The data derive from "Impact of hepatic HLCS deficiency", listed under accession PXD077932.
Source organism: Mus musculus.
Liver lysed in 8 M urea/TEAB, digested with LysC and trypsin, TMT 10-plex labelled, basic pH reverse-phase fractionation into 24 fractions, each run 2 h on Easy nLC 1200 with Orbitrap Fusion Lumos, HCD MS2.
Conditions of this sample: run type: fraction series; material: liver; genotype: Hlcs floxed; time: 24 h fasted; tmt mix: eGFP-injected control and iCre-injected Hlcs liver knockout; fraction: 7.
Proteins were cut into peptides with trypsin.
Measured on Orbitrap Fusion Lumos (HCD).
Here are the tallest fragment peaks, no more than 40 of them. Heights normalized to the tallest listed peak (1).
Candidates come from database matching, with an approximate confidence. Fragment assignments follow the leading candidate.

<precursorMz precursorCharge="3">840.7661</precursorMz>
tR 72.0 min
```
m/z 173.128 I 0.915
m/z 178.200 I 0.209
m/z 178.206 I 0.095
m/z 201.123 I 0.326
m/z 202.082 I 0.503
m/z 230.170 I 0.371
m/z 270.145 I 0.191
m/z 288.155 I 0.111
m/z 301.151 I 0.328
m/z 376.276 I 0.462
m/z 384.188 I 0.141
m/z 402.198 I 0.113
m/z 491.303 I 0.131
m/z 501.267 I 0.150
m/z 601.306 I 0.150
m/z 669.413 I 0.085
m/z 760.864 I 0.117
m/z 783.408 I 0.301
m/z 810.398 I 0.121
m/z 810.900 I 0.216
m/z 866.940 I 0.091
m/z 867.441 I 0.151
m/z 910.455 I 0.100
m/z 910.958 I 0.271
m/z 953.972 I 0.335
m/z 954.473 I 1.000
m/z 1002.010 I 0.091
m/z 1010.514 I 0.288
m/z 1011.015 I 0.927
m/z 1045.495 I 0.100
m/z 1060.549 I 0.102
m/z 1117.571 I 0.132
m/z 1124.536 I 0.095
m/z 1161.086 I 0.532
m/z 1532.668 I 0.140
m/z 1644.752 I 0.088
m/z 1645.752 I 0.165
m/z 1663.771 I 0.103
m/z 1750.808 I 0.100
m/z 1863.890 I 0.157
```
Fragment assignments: 173.128 [a(2)], 201.123 [b(2)], 202.082 [SN internal], 230.170 [whole tag], 270.145 [b(3)-H2O], 288.155 [b(3)], 301.151 [VSN internal], 376.276 [y(1)], 384.188 [b(4)-H2O], 402.198 [b(4)], 491.303 [y(2)], 501.267 [b(5)], 601.306 [y(7)++], 760.864 [y(10)++], 783.408 [y(4)], 810.398 [y(11)++], 810.900 [y(11)++ M+1], 866.940 [y(12)++], 867.441 [y(12)++ M+1], 910.455 [y(13)++], 953.972 [y(14)++], 1002.010 [y(15)-NH3++], 1010.514 [y(15)++], 1045.495 [y(6)]
Match: TVSNVISSIVFGDRFDYEDK[TMT6plex]
Confidence: 99%
Also possible: nothing close
PTMs: a TMT 6/10/11-plex tag on K20 | Elemental formula: C110[13C]4H175N26[15N]O37 | Monoisotopic mass: 2519.2747 Da | Share of listed intensity explained: 58% | Bonds covered: 14 of 19 | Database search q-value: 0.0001 | Order taken from the database: T1-V2, F11-D13, F15-D16, Y17-E18